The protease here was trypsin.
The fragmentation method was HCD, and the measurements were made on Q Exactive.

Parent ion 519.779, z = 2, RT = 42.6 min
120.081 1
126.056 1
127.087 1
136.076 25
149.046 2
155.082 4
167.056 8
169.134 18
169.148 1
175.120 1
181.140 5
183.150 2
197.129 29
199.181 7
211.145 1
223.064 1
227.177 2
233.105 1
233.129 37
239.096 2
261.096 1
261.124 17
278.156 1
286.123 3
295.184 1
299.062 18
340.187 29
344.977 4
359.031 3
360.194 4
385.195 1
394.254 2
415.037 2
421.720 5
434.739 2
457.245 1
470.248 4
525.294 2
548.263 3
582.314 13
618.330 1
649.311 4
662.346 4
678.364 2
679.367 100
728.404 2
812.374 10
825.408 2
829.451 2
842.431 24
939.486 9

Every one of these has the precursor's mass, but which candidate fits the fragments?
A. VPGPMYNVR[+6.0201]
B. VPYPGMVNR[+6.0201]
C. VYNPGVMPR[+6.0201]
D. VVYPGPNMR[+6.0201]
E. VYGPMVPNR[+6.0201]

Answer: B
The number of matched b and y ions is 7 for A, 14 for B, 3 for C, 3 for D and 5 for E.

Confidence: 0.99
Assignments: 181.140 = y(1) +R[+6.0201] | 295.184 = y(2) +N | 394.254 = y(3) +V | 525.294 = y(4) +M | 582.314 = y(5) +G | 679.367 = y(6) +P | 340.187 = y(6)^2 | 842.431 = y(7) +Y | 421.720 = y(7)^2 | 939.486 = y(8) +P | 470.248 = y(8)^2 | 197.129 = b(2) +VP | 360.194 = b(3) +Y | 457.245 = b(4) +P | 278.156 = y(2)-NH3 | 662.346 = y(6)-NH3 | 825.408 = y(7)-NH3 | 169.134 = a(2) | 127.087 = internal-PG-CO | 155.082 = internal-PG | 233.129 = internal-PY-CO | 261.124 = internal-PY | 286.123 = internal-PGM | 385.195 = internal-PGMV | 136.076 = imm Y